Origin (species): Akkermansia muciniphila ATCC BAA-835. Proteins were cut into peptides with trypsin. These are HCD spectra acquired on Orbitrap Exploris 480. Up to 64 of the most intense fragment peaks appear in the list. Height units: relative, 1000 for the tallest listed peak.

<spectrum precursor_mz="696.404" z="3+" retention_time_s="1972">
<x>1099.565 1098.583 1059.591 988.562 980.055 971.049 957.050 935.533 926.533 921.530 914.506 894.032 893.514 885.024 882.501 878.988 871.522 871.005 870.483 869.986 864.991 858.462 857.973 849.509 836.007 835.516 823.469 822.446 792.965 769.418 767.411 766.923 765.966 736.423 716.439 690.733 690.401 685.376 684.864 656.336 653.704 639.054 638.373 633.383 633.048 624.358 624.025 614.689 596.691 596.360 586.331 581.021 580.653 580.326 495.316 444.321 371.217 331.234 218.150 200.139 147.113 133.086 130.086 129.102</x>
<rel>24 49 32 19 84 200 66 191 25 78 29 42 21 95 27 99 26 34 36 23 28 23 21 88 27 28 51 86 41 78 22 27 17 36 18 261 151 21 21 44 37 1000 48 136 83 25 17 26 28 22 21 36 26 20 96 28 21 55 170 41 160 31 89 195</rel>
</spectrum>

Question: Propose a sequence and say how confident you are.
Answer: GDLRDVLLSENRFKLLAK - confident

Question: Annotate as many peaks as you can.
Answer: y1 +K 147.11, y2 +A 218.15, y3 +L 331.23, y4 +L 444.32, y8^2 495.32, y12^2 716.44, y13^2 +V 765.97, y16^3 +LRD 639.05, b6 656.34, b7 +L 769.42, b8 +L 882.50, b10 +SE 1098.58, b12^2 +NR 684.86, b14^2 +FK 822.45, b15^2 +L 878.99, b16^2 +L 935.53, b17^2 +A 971.05, y1-18 129.10, y1-17 130.09, y2-18 200.14, b15-18^2 869.99, b15-17^2 870.48, b16-18^2 926.53, p-18^3 690.40, p-17^3 690.73